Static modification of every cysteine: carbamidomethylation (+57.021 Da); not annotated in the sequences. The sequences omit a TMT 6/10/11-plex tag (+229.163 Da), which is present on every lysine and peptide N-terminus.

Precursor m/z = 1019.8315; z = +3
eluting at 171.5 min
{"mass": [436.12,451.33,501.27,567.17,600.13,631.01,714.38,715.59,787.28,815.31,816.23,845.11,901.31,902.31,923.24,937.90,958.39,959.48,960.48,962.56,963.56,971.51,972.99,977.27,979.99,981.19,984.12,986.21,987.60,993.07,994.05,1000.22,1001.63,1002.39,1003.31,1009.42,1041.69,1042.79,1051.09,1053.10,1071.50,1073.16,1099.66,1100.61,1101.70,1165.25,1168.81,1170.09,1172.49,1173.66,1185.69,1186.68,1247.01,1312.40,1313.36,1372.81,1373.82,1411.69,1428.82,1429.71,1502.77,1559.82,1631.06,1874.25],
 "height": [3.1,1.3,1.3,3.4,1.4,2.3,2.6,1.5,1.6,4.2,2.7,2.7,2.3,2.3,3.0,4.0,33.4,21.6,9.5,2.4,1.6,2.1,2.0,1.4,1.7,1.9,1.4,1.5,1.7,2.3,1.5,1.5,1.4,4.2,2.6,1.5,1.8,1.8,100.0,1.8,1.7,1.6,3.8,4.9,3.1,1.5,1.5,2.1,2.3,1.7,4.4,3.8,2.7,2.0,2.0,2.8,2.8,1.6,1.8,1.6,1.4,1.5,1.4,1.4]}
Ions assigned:
436.12	y_3 +CTR
567.17	y_4 +M
714.38	y_5 +F
958.39	y_7 +PF
901.31	b_8
1099.66	b_10 +VV
1372.81	b_12 +CL
815.31	b_14++ +QE
1172.49	b_20++
959.48	y_7 iso1
1373.82	b_12 iso1
Peptide: AAAGMGVNVVCLQEGWNIPFFMCTR
Reliability: 99%
Mods: only the fixed ones
Intensity explained: 28%
Backbone bonds with an ion: 8 of 24
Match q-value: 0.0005
Source protein: Beta-alanine synthase (PAPYR_7641, A0ABQ8UCJ0)
Position in protein: 109-133
Taxon: Paratrimastix pyriformis
Observed mass: 3056.473 Da
Peptide ends: one end was not made by the enzyme
Residues the ladder does not order: A1-N8, C11-L12, Q13-E14, G15-I18, P19-F20, C23-R25

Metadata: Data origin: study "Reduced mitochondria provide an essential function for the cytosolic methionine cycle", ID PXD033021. The sample comes from Paratrimastix pyriformis. Experimental condition: material: cells; tmt channels: differential centrifugation subcellular fractions (LOPIT). Digestion enzyme: trypsin. Setup: Orbitrap Fusion, CID. Fragment m/z values are accurate only to about 0.5.